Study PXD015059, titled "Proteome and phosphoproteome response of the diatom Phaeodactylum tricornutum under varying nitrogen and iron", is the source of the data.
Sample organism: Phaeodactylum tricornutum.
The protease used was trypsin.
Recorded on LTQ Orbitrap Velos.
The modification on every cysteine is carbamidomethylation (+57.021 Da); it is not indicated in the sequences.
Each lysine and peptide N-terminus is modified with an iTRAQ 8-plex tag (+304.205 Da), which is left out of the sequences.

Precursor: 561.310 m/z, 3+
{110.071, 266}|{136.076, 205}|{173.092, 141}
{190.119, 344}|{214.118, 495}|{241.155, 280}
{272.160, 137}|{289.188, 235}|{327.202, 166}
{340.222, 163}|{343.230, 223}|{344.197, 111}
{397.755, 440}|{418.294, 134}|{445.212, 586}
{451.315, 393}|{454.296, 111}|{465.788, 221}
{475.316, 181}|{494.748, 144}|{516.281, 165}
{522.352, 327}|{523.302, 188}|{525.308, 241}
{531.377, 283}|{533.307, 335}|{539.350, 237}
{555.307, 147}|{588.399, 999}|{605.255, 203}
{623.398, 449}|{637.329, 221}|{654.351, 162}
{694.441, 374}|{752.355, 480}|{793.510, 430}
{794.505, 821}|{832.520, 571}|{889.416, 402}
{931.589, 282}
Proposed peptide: LLYVHDFDVTR
Conf.: 99%
Next best: none found
Calculated monoisotopic mass: 1680.9142 Da
Backbone bonds with an ion: 7 of 10
From protein: Uncharacterized protein (PTTT1_LOCUS54474, A0A8J9SI47)
Protein positions: 336-346
Species: Phaeodactylum tricornutum
Residues whose order the peaks leave open: F7-D8, V9-R11
Fragment annotation: 110.071 immonium H; 136.076 immonium Y; 418.294 b1; 445.212 y7++; 465.788 b5++; 494.748 y8++; 523.302 b6++; 531.377 b2; 555.307 prec-H2O+++; 637.329 y5; 654.351 b8++; 694.441 b3; 752.355 y6; 793.510 b4; 889.416 y7